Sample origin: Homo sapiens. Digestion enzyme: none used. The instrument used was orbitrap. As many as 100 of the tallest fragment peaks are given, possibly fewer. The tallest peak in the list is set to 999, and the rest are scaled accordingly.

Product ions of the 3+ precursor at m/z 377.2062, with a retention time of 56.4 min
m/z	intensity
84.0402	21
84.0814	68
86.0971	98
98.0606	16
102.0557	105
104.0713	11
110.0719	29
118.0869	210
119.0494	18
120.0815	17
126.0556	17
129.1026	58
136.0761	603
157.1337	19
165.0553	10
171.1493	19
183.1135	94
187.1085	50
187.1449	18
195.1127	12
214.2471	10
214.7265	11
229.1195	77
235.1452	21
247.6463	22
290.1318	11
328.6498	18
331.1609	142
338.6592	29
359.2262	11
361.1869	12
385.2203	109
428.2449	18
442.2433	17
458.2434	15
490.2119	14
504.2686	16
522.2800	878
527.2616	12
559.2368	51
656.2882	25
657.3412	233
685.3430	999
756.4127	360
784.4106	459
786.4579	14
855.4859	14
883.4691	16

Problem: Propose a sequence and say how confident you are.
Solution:
  RIDHYVVEV (99%)

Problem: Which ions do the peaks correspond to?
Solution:
imm. L/I: 86.10
imm. E: 102.06
imm. H: 110.07
y1: 118.09
imm. Y: 136.08
y2-H2O: 229.12
b3: 385.22
b7 2+: 442.24
b4-H2O: 504.27
b4: 522.28
b5: 685.34
a6: 756.41
b6: 784.41